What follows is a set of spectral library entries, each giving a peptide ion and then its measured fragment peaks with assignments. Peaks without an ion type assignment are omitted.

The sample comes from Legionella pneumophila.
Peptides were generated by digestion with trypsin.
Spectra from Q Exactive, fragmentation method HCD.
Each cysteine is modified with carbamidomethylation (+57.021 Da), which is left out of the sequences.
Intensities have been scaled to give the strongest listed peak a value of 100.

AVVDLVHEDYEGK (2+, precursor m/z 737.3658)
110.072=11 (imm H);
129.103=29 (y1-H2O);
130.087=11 (y1-NH3);
136.076=8 (imm Y);
143.118=90 (a2);
147.113=16 (y1);
171.113=100 (b2);
186.124=12 (y2-H2O);
204.135=68 (y2);
215.103=10 (int(VD));
270.182=11 (b3);
314.171=9 (int(VVD));
315.167=10 (y3-H2O);
328.187=22 (int(VDL));
333.177=8 (y3);
382.136=9 (int(HED));
385.209=42 (b4);
439.189=13 (y7(2+));
470.298=13 (a5);
496.241=24 (y4);
498.293=30 (b5);
545.266=10 (y9(2+));
602.779=16 (y10(2+));
611.268=17 (y5);
652.313=36 (y11(2+));
734.421=8 (b7);
740.311=29 (y6);
859.360=9 (y7-H2O);
877.370=96 (y7);
976.439=47 (y8);
978.491=14 (b9);
1089.523=18 (y9);
1204.551=40 (y10);
1270.598=13 (b11);
1303.619=26 (y11)
How sure: 99%

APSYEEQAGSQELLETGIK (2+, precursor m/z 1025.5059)
136.076=17 (imm Y);
141.102=32 (a2);
147.113=22 (y1);
169.097=29 (b2);
238.118=14 (b3-H2O);
256.129=23 (b3);
317.218=27 (y3);
330.144=13 (int(PSY-H2O));
348.155=13 (int(PSY));
391.197=24 (a4);
401.182=13 (b4-H2O);
418.266=53 (y4);
419.192=19 (b4);
477.198=33 (int(PSYE));
520.240=13 (a5);
547.308=45 (y5);
548.235=31 (b5);
606.240=19 (int(PSYEE));
660.393=30 (y6);
677.277=23 (b6);
734.299=14 (int(PSYEEQ));
773.476=23 (y7);
805.336=33 (b7);
876.373=23 (b8);
902.519=17 (y8);
989.983=12 (y18(2+));
1016.995=14 (p-NH3(2+));
1030.578=12 (y9);
1117.610=23 (y10);
1174.631=100 (y11);
1245.668=70 (y12);
1356.703=18 (y13-NH3);
1373.726=28 (y13);
1502.769=33 (y14);
1631.812=19 (y15)
How sure: 99%

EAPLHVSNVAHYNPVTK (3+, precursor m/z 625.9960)
110.072=100 (imm H);
129.102=73 (y1-H2O);
130.086=38 (y1-NH3);
147.113=54 (y1);
173.092=64 (a2);
183.076=22 (b2-H2O);
183.149=33 (int(PL-CO));
201.087=27 (b2);
211.144=19 (int(PL));
230.150=24 (y2-H2O);
237.134=26 (int(HV));
248.160=75 (y2);
280.129=20 (b3-H2O);
348.203=21 (int(PLH));
429.727=37 (y7(2+));
444.282=34 (y4);
530.273=19 (b5-H2O);
558.325=24 (y5);
559.302=63 (y15(3+));
569.294=16 (b11-H2O(2+));
615.317=25 (y11(2+));
619.992=70 (p-H2O(3+));
664.851=39 (y12(2+));
707.847=36 (b13-H2O(2+));
716.852=29 (b13(2+));
721.388=59 (y6);
733.381=67 (y13(2+));
789.921=17 (y14(2+));
830.417=26 (b8-H2O);
838.449=33 (y15(2+));
858.447=69 (y7);
929.484=52 (y8);
1000.520=18 (b10-H2O);
1229.628=23 (y11)
How sure: 99%